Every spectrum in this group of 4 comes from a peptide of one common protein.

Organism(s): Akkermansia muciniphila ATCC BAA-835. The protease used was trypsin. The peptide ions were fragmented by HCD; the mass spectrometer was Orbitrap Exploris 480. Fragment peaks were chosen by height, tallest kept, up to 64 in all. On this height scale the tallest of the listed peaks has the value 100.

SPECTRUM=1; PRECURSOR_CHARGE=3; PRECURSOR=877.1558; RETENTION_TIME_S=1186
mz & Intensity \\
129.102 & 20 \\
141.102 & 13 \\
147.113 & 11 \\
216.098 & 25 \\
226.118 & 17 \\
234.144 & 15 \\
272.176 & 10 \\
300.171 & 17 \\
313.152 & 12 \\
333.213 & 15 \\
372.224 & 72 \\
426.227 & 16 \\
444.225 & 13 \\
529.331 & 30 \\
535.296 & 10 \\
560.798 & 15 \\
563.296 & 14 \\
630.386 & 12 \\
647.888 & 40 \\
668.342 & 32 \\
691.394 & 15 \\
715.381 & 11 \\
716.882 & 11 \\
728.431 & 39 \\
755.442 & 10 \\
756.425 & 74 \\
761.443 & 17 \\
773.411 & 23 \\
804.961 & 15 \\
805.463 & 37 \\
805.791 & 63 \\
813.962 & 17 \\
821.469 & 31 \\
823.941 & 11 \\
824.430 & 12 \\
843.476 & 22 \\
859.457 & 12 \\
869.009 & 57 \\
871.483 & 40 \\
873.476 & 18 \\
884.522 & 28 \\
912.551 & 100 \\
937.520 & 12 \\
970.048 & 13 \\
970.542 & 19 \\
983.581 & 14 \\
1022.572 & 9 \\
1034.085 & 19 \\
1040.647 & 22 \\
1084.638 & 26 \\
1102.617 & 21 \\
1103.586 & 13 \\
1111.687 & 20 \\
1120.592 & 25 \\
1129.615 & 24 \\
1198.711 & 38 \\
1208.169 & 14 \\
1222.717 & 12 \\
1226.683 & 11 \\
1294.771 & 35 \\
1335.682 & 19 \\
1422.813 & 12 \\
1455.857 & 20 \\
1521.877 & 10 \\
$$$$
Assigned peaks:
mz,ion
129.102,y1-H2O
147.113,y1
216.098,b2
226.118,internal QP
313.152,b3
372.224,y3
426.227,b4
535.296,a5
560.798,b9++
563.296,b5
647.888,y12++
668.342,b11++
691.394,b6
716.882,b12++
755.442,y14++
756.425,y7
773.411,b13++
805.463,y21+++
805.791,y21+++ M+1
823.941,b14++
859.457,b7-H2O
871.483,parent-NH3+++
873.476,b15++
884.522,y8
937.520,b16++
970.048,y17++
970.542,y17++ M+1
983.581,y9
1034.085,y18++
1084.638,y10
1102.617,y19++
1120.592,b9
1129.615,b20++
1294.771,y12
1335.682,b11
1422.813,y13
Best hit: TNPLHKWKDSQPLTVKPSSLPQK 0.99
Further peaks fit a co-eluting peptide: IWGSLSAKPGKTPVVSK, charge 2, m/z 878.02; its peaks: y2 234.144, b2 300.171, y3 333.213, b4 444.225, y6 630.386, b7 715.381, b8 843.476, y9 912.551, y10 1040.647, y11 1111.687, y12 1198.711, b12 1226.683, y15 1455.857, b15 1521.877

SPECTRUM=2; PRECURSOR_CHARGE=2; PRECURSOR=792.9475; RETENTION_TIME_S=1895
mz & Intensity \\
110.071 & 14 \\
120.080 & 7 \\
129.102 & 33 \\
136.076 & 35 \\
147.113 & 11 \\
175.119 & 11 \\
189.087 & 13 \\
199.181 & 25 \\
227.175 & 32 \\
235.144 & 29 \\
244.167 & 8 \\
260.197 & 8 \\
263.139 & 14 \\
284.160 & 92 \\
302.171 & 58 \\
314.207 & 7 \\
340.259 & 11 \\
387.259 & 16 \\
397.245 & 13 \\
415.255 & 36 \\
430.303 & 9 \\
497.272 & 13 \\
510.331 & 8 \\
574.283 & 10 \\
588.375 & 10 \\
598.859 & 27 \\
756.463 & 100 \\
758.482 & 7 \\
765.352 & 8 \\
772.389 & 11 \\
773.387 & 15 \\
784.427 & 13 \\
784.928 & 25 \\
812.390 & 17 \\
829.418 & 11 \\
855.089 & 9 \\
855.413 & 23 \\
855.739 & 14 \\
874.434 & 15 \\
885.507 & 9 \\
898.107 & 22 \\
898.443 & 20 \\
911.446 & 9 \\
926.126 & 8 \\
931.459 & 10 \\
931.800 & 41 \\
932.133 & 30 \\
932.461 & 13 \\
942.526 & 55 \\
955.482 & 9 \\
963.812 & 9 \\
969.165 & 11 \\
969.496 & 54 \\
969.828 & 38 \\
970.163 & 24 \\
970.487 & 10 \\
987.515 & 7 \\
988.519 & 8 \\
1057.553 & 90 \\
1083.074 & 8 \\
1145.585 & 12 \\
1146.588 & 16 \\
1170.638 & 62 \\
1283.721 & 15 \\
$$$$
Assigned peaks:
mz,ion
129.102,y1-H2O
147.113,y1
189.087,b2
199.181,internal LL-CO
227.175,internal LL
260.197,y2
284.160,b3-H2O
302.171,b3
314.207,internal SLL
340.259,internal LLL
387.259,a4
397.245,b4-H2O
415.255,b4
430.303,y4
497.272,internal PAGTAV
510.331,b5-H2O
588.375,y6
756.463,y8
784.427,parent-NH3++
885.507,y9
942.526,y10
1057.553,y11
1170.638,y12
1283.721,y13
Best hit: TSLLLDGEPAGTAVLK 0.99

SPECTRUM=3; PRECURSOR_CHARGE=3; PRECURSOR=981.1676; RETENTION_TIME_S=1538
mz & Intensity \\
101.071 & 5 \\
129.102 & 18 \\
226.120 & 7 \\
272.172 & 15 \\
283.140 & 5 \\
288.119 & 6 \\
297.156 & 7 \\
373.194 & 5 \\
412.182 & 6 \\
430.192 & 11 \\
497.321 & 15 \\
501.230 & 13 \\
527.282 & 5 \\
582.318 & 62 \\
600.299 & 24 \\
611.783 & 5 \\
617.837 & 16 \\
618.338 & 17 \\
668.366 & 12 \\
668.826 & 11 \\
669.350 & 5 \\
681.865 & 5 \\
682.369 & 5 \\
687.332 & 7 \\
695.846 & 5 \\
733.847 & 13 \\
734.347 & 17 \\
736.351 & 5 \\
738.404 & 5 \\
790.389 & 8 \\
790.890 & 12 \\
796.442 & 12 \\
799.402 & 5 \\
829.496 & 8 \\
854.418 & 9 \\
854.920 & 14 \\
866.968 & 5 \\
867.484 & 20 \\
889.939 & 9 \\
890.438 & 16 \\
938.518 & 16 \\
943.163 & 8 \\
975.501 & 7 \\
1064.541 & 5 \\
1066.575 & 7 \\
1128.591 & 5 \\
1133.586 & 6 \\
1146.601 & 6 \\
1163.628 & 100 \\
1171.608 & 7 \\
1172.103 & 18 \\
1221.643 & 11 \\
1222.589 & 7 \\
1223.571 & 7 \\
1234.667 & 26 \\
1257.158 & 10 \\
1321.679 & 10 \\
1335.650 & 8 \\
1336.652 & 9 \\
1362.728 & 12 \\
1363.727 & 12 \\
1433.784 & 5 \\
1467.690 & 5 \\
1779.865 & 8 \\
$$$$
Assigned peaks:
mz,ion
101.071,imm(Q)
226.120,internal PQ
272.172,y2
283.140,b3-H2O
297.156,internal QAP
373.194,internal MLQ
412.182,b4-H2O
430.192,b4
497.321,y4
501.230,b5
582.318,y11++
600.299,b6
611.783,b11++
617.837,y12++
618.338,y12++ M+1
681.865,y13++
682.369,y13++ M+1
687.332,b7
733.847,b13++
734.347,b13++ M+1
738.404,y14++
790.389,b14++
790.890,b14++ M+1
796.442,y7
854.418,b15++
854.920,b15++ M+1
867.484,y8
889.939,b16++
890.438,b16++ M+1
938.518,y9
975.501,parent-NH3+++
1066.575,y10
1146.601,y11-NH3
1163.628,y11
1171.608,y21++
1234.667,y12
1335.650,b12
1336.652,b12 M+1
1362.728,y13
1363.727,y13 M+1
Best hit: DGKEAVSKDYEIMLQAPQAAQGNPKPR 0.99

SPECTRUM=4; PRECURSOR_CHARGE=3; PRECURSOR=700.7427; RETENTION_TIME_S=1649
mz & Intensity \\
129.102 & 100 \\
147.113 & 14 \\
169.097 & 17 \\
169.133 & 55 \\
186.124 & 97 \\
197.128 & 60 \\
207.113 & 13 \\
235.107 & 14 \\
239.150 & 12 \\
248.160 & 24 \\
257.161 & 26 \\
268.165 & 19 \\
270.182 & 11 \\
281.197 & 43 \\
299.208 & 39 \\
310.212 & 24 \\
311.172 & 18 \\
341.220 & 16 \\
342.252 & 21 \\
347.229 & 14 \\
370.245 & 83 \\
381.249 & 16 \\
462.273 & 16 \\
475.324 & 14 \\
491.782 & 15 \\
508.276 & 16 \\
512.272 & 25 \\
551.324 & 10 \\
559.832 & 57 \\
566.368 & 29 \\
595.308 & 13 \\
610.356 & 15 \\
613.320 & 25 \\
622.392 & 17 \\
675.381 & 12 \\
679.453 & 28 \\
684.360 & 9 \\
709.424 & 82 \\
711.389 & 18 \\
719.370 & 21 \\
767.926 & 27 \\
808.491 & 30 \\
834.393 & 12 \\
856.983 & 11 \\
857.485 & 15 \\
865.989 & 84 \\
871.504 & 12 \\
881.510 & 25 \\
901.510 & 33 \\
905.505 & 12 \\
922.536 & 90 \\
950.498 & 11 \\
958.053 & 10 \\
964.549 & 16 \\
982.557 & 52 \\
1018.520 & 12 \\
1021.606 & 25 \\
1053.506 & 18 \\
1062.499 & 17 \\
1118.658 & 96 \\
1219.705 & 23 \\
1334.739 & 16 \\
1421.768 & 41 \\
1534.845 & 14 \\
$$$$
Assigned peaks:
mz,ion
129.102,y1-H2O
147.113,y1
169.097,b2-NH3
169.133,internal PV-CO
186.124,b2
197.128,internal PV
207.113,internal SF-CO
235.107,internal SF
248.160,y2
268.165,internal APV
281.197,b3-H2O
299.208,b3
310.212,internal PVI
311.172,internal PVN
342.252,a4
347.229,y3
370.245,b4
381.249,internal IAPV
462.273,internal VSFK
475.324,y4
491.782,b10++
512.272,internal PVISD
551.324,y10-NH3++
559.832,y10++
566.368,b6
610.356,y11++
613.320,internal PVISDT
622.392,y5
679.453,b7
709.424,y6
711.389,y13++
767.926,y14++
808.491,y7
856.983,y16-H2O++
857.485,y16-H2O++ M+1
865.989,y16++
881.510,b9
901.510,y17++
905.505,y8-NH3
922.536,y8
958.053,y18++
964.549,b10-H2O
982.557,b10
1021.606,y9
1118.658,y10
1219.705,y11
1334.739,y12
1421.768,y13
1534.845,y14
Best hit: GKIAPVISDTPVNVSFKVTK 0.99
Further peaks fit a co-eluting peptide: VAVLAIDPSSSVSR, charge 2, m/z 700.89; its peaks: b3 270.182, y7 719.370, y8 834.393, y10 1018.520

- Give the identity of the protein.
  Beta-hexosaminidase Amuc_2136 (Amuc_2136, B2UPR7).

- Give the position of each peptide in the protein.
  GKIAPVISDTPVNVSFKVTK (66-85), DGKEAVSKDYEIMLQAPQAAQGNPKPR (86-112), TNPLHKWKDSQPLTVKPSSLPQK (593-615), TSLLLDGEPAGTAVLK (694-709).

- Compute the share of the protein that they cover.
  Residues covered: 86; residues in the protein: 756; coverage: 11%.